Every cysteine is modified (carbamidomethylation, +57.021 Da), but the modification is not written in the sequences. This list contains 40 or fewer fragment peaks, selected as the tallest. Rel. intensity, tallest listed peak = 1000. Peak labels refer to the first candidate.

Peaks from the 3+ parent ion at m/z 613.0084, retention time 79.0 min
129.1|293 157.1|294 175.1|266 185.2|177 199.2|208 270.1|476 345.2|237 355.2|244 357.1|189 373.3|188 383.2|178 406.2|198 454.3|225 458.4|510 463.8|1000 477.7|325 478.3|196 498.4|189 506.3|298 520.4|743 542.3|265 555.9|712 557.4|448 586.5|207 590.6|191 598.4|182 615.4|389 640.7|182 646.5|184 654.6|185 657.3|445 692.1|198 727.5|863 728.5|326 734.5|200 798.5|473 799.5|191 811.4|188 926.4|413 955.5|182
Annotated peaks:
m/z 157.1: y1-H2O
m/z 175.1: y1
m/z 185.2: a2
m/z 345.2: y3
m/z 406.2: b8++
m/z 458.4: y4
m/z 463.8: b9++
m/z 498.4: b15+++
m/z 520.4: b10++
m/z 542.3: y11++ or y16+++
m/z 555.9: b11++
m/z 557.4: y5
m/z 640.7: b13++
m/z 657.3: b6
m/z 727.5: y7
m/z 728.5: y7 iso1
m/z 798.5: y8
m/z 799.5: y8 iso1
m/z 811.4: b8
m/z 926.4: b9
Suggested sequence: DPHHVAPGDIAIGVIIGR (near certain)
Precursor mass error: +1.5 ppm
Matched intensity: 63%
Backbone bonds with an ion: 9 of 17
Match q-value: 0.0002
Order not fixed by the main ion series: D1-A6, P7-G8, I12-G13, I16-G17

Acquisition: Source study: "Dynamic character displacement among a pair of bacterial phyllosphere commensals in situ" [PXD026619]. The study's record names Rhizobium sp. Leaf68 and Sphingomonas sp. Leaf257. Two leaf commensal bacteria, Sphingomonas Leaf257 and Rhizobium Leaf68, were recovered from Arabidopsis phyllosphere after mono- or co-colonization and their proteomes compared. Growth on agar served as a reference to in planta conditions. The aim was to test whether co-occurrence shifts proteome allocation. Protease: trypsin. Mass spectrometer: Orbitrap Fusion. Fragmentation method: HCD. MS2 resolution: low (0.5 m/z tolerance).